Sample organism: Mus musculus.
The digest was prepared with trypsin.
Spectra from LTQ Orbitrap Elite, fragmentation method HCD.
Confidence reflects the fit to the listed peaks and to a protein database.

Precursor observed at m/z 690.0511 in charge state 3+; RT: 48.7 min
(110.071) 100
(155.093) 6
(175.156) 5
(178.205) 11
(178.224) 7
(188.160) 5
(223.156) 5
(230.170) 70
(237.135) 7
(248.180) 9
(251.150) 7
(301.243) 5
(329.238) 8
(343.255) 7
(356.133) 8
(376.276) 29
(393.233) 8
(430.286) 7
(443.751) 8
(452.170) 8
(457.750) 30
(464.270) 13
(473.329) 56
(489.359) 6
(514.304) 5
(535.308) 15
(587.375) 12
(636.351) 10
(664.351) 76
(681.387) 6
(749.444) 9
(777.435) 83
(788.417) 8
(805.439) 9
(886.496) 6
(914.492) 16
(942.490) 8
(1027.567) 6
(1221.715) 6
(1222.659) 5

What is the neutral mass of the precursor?
First m/z − 1.00728, then × 3: 2067.131 Da.

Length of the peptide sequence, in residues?
13 amino acid residues.

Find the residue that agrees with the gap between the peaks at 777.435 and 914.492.
The separation is 137.057, consistent with histidine (H) at residue mass 137.059.

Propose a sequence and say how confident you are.
[TMT6plex]-YAAELHLVHW[Dioxidation]NPK[TMT6plex]
How sure: 90%
Other candidates: n/a

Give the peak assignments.
y1 at 376.28; y2 at 473.33; y3 at 587.38; y4 at 805.44; b1 at 393.23; b2 at 464.27; b3 at 535.31; b4 at 664.35; b5 at 777.44; b6 at 914.49; b6++ at 457.75; y4-NH3 at 788.42; a4 at 636.35; a5 at 749.44; a6 at 886.50; internal LH-CO at 223.16; internal VH at 237.14; internal LH at 251.15; internal HW[Dioxidation] at 356.13; imm(H) at 110.07; intact tag at 230.17

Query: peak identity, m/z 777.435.
Peak at m/z 777.435, assigned b5: the first 5 residues (YAAEL), charge 1+.

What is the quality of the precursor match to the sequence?
Referenced to the computed m/z of 690.0509, the error is +0.4 ppm.

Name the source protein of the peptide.
Carbonic anhydrase 3 (Ca3, P16015), residues 114 to 126.

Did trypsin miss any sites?
Zero.